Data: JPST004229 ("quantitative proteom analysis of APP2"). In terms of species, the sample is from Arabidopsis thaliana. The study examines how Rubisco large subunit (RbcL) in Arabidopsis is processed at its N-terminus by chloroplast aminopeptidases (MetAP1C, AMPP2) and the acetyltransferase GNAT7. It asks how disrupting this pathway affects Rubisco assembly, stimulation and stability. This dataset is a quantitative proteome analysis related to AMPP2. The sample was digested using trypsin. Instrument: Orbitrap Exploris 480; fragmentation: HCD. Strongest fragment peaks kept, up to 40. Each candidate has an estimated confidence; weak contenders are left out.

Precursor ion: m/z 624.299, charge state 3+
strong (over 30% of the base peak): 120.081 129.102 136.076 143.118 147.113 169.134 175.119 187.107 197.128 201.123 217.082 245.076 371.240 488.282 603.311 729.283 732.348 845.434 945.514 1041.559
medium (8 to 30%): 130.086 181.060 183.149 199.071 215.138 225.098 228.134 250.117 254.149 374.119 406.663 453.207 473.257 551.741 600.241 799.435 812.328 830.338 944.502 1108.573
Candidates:
- HSIDM[Oxidation]ETPVLEDALER (0.99)
Molecular formula: C78H127N21O30S
Monoisotopic mass: 1869.8778 Da
Cleavages seen: 11 of 15
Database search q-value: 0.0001
Precursor neutral mass: 1869.875 Da
Residues whose order the peaks leave open: H1-S2, I3-D4, A13-E15
Matched peaks: 175.119 [y1]; 488.282 [y4]; 603.311 [y5]; 732.348 [y6]; 845.434 [y7]; 944.502 [y8]; 1041.559 [y9]; 225.098 [b2]; 453.207 [b4]; 600.241 [b5]; 729.283 [b6]; 830.338 [b7]; 812.328 [b7-H2O]; 406.663 [b7-H2O 2+]